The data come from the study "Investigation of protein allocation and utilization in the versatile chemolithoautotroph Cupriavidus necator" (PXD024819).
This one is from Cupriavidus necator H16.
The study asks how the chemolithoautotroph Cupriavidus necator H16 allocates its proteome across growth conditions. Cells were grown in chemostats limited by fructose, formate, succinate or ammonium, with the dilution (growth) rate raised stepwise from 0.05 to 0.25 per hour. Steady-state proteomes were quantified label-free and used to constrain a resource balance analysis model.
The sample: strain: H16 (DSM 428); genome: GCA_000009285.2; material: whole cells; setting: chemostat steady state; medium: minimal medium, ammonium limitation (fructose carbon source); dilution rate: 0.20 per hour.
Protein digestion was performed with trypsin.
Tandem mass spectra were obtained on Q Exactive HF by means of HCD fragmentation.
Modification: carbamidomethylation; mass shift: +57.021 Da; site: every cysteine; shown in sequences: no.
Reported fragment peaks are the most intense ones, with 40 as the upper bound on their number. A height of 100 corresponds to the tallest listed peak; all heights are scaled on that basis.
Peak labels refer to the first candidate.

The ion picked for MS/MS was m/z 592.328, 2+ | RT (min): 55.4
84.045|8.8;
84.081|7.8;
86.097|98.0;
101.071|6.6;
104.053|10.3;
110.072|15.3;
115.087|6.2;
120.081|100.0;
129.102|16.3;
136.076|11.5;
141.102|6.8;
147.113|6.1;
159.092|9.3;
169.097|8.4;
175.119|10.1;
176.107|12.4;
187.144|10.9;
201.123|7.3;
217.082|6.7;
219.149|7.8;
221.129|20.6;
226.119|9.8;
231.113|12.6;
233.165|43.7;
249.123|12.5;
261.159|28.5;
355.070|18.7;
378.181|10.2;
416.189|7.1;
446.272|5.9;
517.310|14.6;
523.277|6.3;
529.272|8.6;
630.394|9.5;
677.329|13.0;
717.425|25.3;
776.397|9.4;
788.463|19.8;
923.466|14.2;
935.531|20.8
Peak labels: y1 = 175.119; y4 = 446.272; y5 = 517.310; y6 = 630.394; y7 = 717.425; y8 = 788.463; y9 = 935.531; b2 = 249.123; b2-H2O = 231.113; b3-H2O = 378.181; a2 = 221.129; internal SL = 201.123; Imm-L/I = 86.097; Imm-F = 120.081
Proposed peptides:
  FTFASLATLGR, 99%
PTMs: none
Elemental formula: C55H86N14O15
Monoisotopic mass: 1182.6397 Da
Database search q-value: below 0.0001
Protein match: Valine--tRNA ligase (valS, Q0K841)
Taxon: Cupriavidus necator
Measured neutral mass: 1182.641 Da